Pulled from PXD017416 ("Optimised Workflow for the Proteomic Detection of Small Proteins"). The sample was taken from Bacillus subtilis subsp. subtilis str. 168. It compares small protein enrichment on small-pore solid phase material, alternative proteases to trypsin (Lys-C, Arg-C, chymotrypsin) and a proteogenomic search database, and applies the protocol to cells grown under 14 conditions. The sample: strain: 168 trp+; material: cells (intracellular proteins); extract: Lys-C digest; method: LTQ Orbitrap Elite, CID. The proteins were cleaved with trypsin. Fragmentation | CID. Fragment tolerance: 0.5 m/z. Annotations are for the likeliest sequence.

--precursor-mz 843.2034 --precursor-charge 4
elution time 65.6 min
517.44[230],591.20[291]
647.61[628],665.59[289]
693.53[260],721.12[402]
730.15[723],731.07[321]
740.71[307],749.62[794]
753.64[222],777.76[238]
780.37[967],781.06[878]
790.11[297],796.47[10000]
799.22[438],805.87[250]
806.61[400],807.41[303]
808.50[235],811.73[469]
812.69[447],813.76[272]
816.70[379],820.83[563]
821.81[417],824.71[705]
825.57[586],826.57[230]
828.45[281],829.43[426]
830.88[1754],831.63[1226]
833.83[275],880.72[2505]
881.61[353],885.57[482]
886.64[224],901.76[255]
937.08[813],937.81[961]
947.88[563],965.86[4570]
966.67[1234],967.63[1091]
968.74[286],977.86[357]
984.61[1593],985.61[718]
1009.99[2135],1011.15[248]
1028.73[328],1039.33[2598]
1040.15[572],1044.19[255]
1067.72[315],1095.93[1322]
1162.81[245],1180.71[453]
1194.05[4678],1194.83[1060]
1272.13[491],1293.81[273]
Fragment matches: 780.37 y14^2, 830.88 y15^2, 880.72 y16^2, 937.08 y17^2, 965.86 y18^2, 1039.33 y19^2, 1095.93 y20^2, 1194.05 y22^2, 796.47 y22^3, 885.57 b10, 984.61 b11, 1180.71 b13, 1293.81 b14, 886.64 b10 M+1, 985.61 b11 M+1
Proposed sequence: GIAQAANTTGVPVIFGIVTTENIEQAIERAGTK
Est. probability: 0.90
Competing matches: none close
Modifications: none; Elemental formula: C147H245N41O49; Theoretical neutral mass: 3368.7940 Da; Explained intensity: 57%; Bond coverage: 9 of 32; From protein: 6,7-dimethyl-8-ribityllumazine synthase (ribH, P11998); Location: 99-131; Taxon: Bacillus subtilis; Neutral mass: 3368.784 Da; Order not shown by the fragments: G1-G10, P12-V13, T20-K33